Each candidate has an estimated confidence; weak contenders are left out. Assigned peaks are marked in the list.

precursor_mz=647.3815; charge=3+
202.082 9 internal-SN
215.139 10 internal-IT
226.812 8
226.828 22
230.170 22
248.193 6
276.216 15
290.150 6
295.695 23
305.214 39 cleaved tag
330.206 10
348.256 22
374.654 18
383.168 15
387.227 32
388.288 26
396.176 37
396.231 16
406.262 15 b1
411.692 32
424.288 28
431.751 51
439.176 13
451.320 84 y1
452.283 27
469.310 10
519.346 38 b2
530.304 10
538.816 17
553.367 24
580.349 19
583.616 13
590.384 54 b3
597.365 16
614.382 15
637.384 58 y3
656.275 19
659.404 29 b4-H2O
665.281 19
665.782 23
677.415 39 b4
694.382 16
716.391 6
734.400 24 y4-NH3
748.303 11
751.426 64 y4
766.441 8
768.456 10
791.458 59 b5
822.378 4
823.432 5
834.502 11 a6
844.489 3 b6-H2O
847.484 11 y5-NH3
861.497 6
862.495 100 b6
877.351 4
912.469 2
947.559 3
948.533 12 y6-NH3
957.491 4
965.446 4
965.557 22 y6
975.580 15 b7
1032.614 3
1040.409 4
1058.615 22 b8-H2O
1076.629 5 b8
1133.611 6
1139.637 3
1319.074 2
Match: (tmtpro)-TIASNAITINGEK(tmtpro) (confidence 99%)
Modifications: a TMTpro tag on the N-terminus and a TMTpro tag on K13
Intensity explained: 50%

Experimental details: The proteins were cleaved with trypsin. Instrument used: Orbitrap Fusion Lumos.